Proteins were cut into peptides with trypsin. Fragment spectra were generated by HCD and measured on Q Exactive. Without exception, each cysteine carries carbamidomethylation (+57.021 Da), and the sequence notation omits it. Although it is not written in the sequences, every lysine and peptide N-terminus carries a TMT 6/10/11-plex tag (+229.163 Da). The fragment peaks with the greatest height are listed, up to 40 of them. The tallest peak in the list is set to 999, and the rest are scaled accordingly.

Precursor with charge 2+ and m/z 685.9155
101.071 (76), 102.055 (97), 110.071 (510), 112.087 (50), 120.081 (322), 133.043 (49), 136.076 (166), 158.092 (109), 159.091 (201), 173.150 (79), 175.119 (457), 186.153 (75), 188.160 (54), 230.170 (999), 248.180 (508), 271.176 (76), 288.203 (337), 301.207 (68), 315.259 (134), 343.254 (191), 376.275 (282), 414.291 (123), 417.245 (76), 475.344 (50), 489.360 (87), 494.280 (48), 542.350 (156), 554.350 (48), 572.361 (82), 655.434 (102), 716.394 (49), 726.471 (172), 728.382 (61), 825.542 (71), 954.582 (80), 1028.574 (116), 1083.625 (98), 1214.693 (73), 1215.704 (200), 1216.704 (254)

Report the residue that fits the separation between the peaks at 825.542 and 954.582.
The spacing comes out at 129.040. That corresponds to glutamate (E), residue mass 129.043.

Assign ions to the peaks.
175.119 is y1; 288.203 is y2; 417.245 is y3; 716.394 is y6; 1028.574 is y9; 343.254 is b1; 414.291 is b2; 542.350 is b3; 655.434 is b4; 726.471 is b5; 825.542 is b6; 954.582 is b7; 1083.625 is b8; 158.092 is y1-NH3; 271.176 is y2-NH3; 315.259 is a1; 101.071 is Imm-Q; 102.055 is Imm-E; 112.087 is Imm-R-NH3; 230.170 is tag ion

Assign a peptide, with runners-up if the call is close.
LAQLAVEELR
P(correct): 0.99

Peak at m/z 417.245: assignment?
m/z: 417.245 | Ion: y3 | Description: the last 3 residues (ELR), charge 1+

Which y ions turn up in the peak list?
y1, y2, y3, y6 and y9.